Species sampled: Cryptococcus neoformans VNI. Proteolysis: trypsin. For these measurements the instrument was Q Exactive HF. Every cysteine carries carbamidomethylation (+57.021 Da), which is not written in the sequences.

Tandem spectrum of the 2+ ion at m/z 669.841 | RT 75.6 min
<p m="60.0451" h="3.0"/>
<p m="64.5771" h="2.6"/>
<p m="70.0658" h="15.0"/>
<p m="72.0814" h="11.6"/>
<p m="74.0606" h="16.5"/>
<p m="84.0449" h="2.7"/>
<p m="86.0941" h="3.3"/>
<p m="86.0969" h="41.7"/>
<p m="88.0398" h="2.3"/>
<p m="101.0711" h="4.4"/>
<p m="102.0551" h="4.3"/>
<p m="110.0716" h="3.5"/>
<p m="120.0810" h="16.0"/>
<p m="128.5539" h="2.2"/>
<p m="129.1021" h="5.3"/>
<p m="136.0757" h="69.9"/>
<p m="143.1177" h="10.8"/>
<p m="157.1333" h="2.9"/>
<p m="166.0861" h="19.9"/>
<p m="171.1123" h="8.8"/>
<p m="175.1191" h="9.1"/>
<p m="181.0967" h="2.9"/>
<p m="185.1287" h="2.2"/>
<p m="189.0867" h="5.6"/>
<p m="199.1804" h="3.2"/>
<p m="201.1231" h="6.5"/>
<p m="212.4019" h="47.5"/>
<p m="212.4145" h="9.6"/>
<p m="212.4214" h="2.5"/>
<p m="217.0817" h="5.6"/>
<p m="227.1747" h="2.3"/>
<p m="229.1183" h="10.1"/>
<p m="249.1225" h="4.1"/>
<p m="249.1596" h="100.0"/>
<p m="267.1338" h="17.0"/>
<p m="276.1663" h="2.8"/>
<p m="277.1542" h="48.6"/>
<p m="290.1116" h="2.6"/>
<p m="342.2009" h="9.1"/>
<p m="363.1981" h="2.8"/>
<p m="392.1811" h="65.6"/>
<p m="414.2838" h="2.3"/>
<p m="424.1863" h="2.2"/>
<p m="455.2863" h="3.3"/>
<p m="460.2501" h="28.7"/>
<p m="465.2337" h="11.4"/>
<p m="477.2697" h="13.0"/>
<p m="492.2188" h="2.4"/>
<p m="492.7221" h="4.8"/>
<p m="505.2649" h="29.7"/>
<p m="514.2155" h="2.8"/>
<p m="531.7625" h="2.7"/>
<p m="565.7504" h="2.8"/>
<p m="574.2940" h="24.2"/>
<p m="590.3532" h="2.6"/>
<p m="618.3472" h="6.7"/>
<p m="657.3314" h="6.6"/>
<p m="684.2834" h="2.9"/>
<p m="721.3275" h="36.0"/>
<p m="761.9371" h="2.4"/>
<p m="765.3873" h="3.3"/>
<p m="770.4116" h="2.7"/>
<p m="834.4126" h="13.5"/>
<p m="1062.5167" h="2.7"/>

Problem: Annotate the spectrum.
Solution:
* 175.1191 = y1 +R
* 276.1663 = y2 +T
* 363.1981 = y3 +S
* 460.2501 = y4 +P
* 574.2940 = y5 +N
* 721.3275 = y6 +M[Oxidation]
* 834.4126 = y7 +I
* 1062.5167 = y9 +DL
* 531.7625 = y9^2
* 277.1542 = b2 +YL
* 392.1811 = b3 +D
* 505.2649 = b4 +L
* 618.3472 = b5 +I
* 765.3873 = b6 +M[Oxidation]
* 657.3314 = y6-CH4SO
* 770.4116 = y7-CH4SO
* 249.1596 = a2
* 477.2697 = a4
* 590.3532 = a5
* 189.0867 = int ST
* 199.1804 = int LI-CO
* 201.1231 = int LD-CO
* 227.1747 = int LI
* 229.1183 = int LD
* 342.2009 = int LDL
* 455.2863 = int LDLI
* 60.0451 = Imm-S
* 70.0658 = Imm-P
* 74.0606 = Imm-T
* 86.0969 = Imm-L/I
* 88.0398 = Imm-D
* 136.0757 = Imm-Y

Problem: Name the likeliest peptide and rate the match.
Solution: YLDLIM[Oxidation]NPSTR (prob. 0.99)

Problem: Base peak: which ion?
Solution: At m/z 249.1596: a2, corresponding to the first 2 residues (YL), charge 1+, minus CO.

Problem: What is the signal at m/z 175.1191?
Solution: m/z 175.1191 corresponds to y1, i.e. the last residue (R), charge 1+.

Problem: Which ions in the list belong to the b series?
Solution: b2, b3, b4, b5 and b6.